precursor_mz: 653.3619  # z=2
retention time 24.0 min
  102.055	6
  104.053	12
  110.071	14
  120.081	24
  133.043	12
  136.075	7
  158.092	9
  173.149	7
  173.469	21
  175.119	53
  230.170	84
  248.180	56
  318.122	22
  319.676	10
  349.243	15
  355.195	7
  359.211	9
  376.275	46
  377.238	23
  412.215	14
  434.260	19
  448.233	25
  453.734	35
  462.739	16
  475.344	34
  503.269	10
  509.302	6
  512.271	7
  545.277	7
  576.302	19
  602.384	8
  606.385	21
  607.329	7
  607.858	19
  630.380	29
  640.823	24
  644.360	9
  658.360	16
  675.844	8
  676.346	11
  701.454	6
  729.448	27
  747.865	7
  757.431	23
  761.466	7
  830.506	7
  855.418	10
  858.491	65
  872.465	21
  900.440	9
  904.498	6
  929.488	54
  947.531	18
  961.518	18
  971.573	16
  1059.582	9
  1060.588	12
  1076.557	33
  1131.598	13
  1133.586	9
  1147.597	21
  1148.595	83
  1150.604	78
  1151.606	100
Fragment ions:
102.055	immonium E
120.081	immonium F
133.043	immonium C(cam)
158.092	y1-NH3
175.119	y1
230.170	whole tag
318.122	y2-NH3
349.243	a1
377.238	b1
434.260	b2
448.233	y3
602.384	a4
630.380	b4
644.360	parent-H2O 2+
676.346	y5
701.454	a5
729.448	b5
858.491	b6
872.465	y7
929.488	y8
971.573	b7
1131.598	b8
Candidate sequences:
* [+229.1629]-FGPVVEIC[+57.0215]R: 99%
Molecular formula: C56[13C]4H97N14[15N]O15S
Calculated mass: 1304.7114 Da
Precursor error: -1.6 ppm
Intensity explained: 38%
Backbone bonds with an ion: 7 of 8
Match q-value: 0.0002
From protein: CAP-Gly domain-containing protein (CTHT_0073180, G0SHS3)
Observed mass: 1304.709 Da
Probably mixed in: [+229.1629]-EGELVFGVAR, 2+, precursor 653.37. Ions: b3 545.277, b4 658.360, b5 757.431, y7 761.466, b6 904.498, y9 947.531, b7 961.518, b8 1060.588

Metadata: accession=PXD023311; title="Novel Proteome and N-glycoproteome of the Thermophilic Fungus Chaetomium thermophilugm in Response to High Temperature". Sample: Thermochaetoides thermophila. Experimental condition: strain: CGMCC 3.17990; material: mycelium; medium: CCM medium; time: 3 days growth; temperature: 30, 50 and 55 °C mixed in one TMT set; fraction: 15. The proteins had been digested by trypsin. Fragmentation by HCD; spectra measured on Q Exactive Plus.